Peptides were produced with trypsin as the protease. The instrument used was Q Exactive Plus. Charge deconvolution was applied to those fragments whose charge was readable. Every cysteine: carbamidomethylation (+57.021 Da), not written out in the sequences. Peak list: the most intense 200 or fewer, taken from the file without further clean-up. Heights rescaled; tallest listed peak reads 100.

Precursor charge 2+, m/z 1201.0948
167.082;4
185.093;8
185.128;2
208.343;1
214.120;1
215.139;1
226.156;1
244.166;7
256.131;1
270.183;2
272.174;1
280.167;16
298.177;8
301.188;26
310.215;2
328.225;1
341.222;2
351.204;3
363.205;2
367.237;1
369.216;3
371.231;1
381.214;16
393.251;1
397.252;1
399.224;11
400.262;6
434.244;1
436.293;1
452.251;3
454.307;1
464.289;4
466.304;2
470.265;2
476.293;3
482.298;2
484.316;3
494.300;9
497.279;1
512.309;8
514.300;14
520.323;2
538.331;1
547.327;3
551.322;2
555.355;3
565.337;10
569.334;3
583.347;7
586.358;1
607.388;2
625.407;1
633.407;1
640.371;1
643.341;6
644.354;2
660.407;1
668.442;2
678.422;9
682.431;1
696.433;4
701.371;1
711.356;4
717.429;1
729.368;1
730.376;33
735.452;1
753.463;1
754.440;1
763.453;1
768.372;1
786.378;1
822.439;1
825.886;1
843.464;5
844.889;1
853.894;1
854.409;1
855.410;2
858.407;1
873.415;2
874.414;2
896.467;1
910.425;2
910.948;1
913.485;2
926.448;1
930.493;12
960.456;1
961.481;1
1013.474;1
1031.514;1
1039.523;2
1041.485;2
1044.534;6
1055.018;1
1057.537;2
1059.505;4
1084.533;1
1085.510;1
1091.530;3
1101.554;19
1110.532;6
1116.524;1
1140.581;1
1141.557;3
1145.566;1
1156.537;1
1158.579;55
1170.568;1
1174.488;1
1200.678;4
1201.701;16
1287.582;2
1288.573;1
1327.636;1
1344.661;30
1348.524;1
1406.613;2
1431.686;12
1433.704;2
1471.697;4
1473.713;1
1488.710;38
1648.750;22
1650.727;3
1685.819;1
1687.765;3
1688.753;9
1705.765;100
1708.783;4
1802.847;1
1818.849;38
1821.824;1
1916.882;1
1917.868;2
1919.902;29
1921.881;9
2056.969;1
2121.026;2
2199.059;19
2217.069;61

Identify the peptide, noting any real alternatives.
  LAPSLTLGCGSWGGNSISENVGPK: 99%

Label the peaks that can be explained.
167.082 [internal PS-18], 185.093 [internal PS], 185.128 [b_2], 214.120 [internal NV], 215.139 [internal LT], 226.156 [y_2-18], 244.166 [y_2], 256.131 [internal APS], 280.167 [internal PSL-18], 298.177 [internal PSL], 301.188 [y_3], 310.215 [internal LTL-18], 328.225 [internal LTL], 341.222 [a_4], 351.204 [b_4-18], 369.216 [b_4], 399.224 [internal PSLT], 400.262 [y_4], 454.307 [a_5], 464.289 [b_5-18], 482.298 [b_5], 497.279 [y_5-17], 512.309 [internal PSLTL], 514.300 [y_5], 555.355 [a_6], 565.337 [b_6-18], 569.334 [internal PSLTLG], 583.347 [b_6], 643.341 [y_6], 668.442 [a_7], 678.422 [b_7-18], 696.433 [b_7], 730.376 [y_7], 735.452 [b_8-18], 753.463 [b_8], 843.464 [y_8], 913.485 [b_9], 930.493 [y_9], 960.456 [y_19(2+)], 1039.523 [b_11-18], 1044.534 [y_10], 1057.537 [b_11], 1084.533 [y_11-17], 1101.554 [y_11], 1140.581 [y_12-18], 1141.557 [y_12-17], 1158.579 [y_12], 1327.636 [y_13-17], 1344.661 [y_13], 1431.686 [y_14], 1471.697 [b_15], 1488.710 [y_15], 1648.750 [y_16], 1687.765 [y_17-18], 1688.753 [y_17-17], 1705.765 [y_17], 1818.849 [y_18], 1919.902 [y_19], 2199.059 [y_22-18], 2217.069 [y_22]

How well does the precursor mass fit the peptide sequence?
Expected m/z 1201.0945; deviation +0.3 ppm.

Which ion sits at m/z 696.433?
m/z 696.433 is b_7: the first 7 residues (LAPSLTL), charge 1+.

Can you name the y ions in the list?
y2, y3, y4, y5, y6, y7, y8, y9, y10, y11, y12, y13, y14, y15, y16, y17, y18, y19 and y22.